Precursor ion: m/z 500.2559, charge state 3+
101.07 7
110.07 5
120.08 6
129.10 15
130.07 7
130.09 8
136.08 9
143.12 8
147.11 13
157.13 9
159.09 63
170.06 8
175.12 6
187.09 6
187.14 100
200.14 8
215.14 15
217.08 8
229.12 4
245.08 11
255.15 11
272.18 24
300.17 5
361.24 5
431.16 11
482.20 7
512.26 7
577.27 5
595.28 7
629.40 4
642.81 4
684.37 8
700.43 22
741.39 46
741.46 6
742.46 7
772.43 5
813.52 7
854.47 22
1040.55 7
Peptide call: TLDEWLGGHETLK
Confidence in the match: 99%
Other candidates: none found
Mods: none
Chemical formula: C67H103N17O22
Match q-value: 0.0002
Neutral mass: 1497.746 Da
Residues the ladder does not order: T1-L2, D3-E4, G8-E10, T11-L12
Peak annotations:
y1 +K 147.11
y3 +TL 361.24
y6 +GHE 684.37
y7 +G 741.39
y8 +L 854.47
y9 +W 1040.55
y11(2+) +DE 642.81
b2 +TL 215.14
y1-H2O 129.10
y1-NH3 130.09
y9-NH3(2+) 512.26
a2 187.14
int. DE-CO 217.08
int. LD 229.12
int. DE 245.08
int. WL-CO 272.18
int. WL 300.17
int. DEW 431.16
immonium H 110.07
immonium W 159.09

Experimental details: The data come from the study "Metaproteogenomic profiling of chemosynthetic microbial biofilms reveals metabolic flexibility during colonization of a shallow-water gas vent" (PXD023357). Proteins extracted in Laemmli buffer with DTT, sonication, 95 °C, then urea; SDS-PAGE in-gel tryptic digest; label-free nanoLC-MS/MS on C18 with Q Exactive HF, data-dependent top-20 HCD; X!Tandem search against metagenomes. Experimental condition: organism: microbial mat metagenome (Epsilon- and Gammaproteobacteria); material: filamentous microbial biofilm; setting: shallow-water marine gas vent, about 3 m depth; extract: total protein, Laemmli buffer and urea, in-gel trypsin digest; method: label-free nanoLC-MS/MS, C18, Q Exactive HF, data-dependent acquisition. Protein digestion was performed with trypsin.